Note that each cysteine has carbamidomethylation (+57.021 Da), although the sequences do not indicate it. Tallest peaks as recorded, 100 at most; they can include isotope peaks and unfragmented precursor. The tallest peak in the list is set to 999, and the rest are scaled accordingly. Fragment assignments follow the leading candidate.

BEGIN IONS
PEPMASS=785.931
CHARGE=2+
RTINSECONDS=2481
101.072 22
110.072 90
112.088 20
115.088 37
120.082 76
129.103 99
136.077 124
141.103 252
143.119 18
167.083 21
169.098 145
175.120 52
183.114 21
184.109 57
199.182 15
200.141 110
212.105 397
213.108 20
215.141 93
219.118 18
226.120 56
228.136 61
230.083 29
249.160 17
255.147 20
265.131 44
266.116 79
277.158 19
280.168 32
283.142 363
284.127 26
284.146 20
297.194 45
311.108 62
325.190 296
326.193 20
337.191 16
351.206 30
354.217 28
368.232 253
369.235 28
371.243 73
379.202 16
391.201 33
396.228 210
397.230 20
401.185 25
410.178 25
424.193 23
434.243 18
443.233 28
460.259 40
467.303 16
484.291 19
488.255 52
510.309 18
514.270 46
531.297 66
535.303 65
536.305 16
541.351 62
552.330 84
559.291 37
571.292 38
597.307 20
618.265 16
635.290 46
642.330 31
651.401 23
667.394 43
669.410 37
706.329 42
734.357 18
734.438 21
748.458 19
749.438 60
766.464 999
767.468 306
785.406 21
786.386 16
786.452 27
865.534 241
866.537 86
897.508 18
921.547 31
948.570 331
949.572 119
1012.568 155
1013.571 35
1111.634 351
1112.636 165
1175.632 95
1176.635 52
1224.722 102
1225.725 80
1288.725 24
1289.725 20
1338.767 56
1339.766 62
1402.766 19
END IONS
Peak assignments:
766.464 → y7
212.105 → int(PN)
283.142 → b3
1111.634 → y10-CH4SO
948.570 → y9-CH4SO
767.468 → y7 13C
325.190 → int(PNL)
368.232 → a4
141.103 → a2
865.534 → y8
396.228 → b4
1112.636 → y10-CH4SO 13C
1012.568 → y9
169.098 → b2
136.077 → immonium Y
949.572 → y9-CH4SO 13C
200.141 → int(NL-CO)
1224.722 → y11-CH4SO
1175.632 → y10
215.141 → y2
866.537 → y8 13C
552.330 → int(PQGIR)
1225.725 → y11-CH4SO 13C
266.116 → b3-NH3
371.243 → y3
531.297 → a5
1339.766 → y12-CH4SO 13C
541.351 → y5
311.108 → int(YM[Oxidation])
228.136 → int(NL)
749.438 → y7-NH3
184.109 → int(PN-CO)
1338.767 → y12-CH4SO
226.120 → int(PQ)
488.255 → int(PNLY)
1176.635 → y10 13C
635.290 → int(PNLYM[Oxidation])
265.131 → b3-H2O
706.329 → b6
559.291 → b5
669.410 → y6
1013.571 → y9 13C
391.201 → int(NLY)
642.330 → b6-CH4SO
369.235 → a4 13C
354.217 → y3-NH3
410.178 → int(YM[Oxidation]V)
1288.725 → y11
424.193 → int(LYM[Oxidation])
101.072 → immonium Q
284.146 → b3 13C
326.193 → int(PNL) 13C
397.230 → b4 13C
112.088 → immonium R-NH3
1289.725 → y11 13C
255.147 → a3
213.108 → int(PN) 13C
277.158 → int(LY)
1402.766 → y12
734.357 → int(PNLYM[Oxidation]V)
249.160 → int(LY-CO)
379.202 → b4-NH3
467.303 → y4-NH3
Assignment: APNLYM[Oxidation]VPQGIRPV 0.99
Theoretical neutral mass: 1569.8337 Da | Source protein: Myoferlin (MYOF, Q9NZM1) | Protein positions: 1287-1300

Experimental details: Taxon: Homo sapiens. Recorded for this sample: clinical group: histologically normal; time: adult; material: B cells; extract: basic reversed-phase peptide fractionation; method: basic reversed-phase fractionation, LTQ Orbitrap Velos; fraction: 13. MS2 fragmentation method: HCD.